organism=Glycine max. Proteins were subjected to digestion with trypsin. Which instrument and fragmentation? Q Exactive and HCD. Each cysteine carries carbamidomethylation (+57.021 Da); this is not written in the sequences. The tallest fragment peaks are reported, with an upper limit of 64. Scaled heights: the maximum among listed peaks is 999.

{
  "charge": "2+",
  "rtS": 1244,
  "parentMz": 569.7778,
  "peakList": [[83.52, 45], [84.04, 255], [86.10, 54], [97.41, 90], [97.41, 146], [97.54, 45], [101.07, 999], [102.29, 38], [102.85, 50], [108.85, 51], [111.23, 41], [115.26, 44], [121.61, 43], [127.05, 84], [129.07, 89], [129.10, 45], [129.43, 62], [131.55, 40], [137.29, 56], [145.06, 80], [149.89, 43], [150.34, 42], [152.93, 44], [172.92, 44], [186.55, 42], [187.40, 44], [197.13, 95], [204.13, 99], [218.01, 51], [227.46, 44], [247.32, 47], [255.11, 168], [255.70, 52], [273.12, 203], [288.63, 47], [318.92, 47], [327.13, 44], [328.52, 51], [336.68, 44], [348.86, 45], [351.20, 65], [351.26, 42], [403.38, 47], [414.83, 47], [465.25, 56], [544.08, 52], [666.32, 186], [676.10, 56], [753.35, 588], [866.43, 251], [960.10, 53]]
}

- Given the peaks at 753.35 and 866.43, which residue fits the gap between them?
  The two peaks differ by 113.08; this matches leucine or isoleucine (L/I), residue mass 113.08.

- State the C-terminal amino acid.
  Lysine, K.

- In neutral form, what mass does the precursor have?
  1137.541 Da, calculated as (m/z − 1.00728) × 2.

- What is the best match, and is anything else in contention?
  GSQISSNNFGK (99%)

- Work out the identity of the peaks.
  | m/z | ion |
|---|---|
| 204.13 | y2 |
| 351.20 | y3 |
| 465.25 | y4 |
| 666.32 | y6 |
| 753.35 | y7 |
| 866.43 | y8 |
| 145.06 | b2 |
| 273.12 | b3 |
| 129.10 | y1-H2O |
| 127.05 | b2-H2O |
| 255.11 | b3-H2O |
| 84.04 | Q-NH3 immonium |
| 86.10 | L/I immonium |
| 101.07 | Q immonium |

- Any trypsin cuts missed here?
  The peptide contains none.

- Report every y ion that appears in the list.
  y2, y3, y4, y6, y7 and y8.